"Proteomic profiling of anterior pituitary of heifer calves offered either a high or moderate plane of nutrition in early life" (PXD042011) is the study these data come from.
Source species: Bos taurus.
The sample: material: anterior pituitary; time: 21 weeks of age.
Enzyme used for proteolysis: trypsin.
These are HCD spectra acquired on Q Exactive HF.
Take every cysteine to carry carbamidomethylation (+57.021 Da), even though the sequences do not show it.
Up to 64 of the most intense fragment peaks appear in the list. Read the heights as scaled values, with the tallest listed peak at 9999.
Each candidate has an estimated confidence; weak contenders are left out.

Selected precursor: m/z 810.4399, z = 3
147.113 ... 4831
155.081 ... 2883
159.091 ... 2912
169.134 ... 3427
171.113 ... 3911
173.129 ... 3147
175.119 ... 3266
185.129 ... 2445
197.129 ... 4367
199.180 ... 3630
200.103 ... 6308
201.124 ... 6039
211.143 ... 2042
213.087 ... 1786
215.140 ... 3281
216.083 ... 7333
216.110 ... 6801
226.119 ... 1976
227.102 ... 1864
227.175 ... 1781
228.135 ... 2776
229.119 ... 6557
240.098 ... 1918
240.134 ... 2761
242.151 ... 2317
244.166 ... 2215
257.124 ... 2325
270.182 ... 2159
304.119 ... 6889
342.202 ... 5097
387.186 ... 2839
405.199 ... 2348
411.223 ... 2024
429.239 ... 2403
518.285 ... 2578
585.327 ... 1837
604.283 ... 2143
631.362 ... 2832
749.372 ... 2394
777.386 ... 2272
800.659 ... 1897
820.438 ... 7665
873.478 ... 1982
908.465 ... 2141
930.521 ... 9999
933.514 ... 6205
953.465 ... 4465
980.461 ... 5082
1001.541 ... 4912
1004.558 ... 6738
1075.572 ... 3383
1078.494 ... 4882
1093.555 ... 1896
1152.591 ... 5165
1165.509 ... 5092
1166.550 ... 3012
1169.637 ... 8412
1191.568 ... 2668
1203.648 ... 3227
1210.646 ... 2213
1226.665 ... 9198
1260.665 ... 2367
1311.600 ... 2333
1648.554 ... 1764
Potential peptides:
* GLAGHLAEALAAQGPAAGLELLEEK 99%
Elemental formula: C107H177N29O35
Precursor mass error: +0.7 ppm
Protein's organism: Bos taurus
Order not shown by the fragments: G1-L2, G4-A9, P15-A16, L19-E20
Peak assignments: y1 147.113, y3 405.199, y4 518.285, y5 631.362, y7 873.478, y8 930.521, y9 1001.541, y11 1169.637, y11++ 585.327, y12 1226.665, b2 171.113, b3 242.151, b9 820.438, b10 933.514, b11 1004.558, b12 1075.572, b13 1203.648, b14 1260.665, y3-H2O 387.186, int AAG 200.103, int GPA 226.119, int PAA 240.134, int AQG 257.124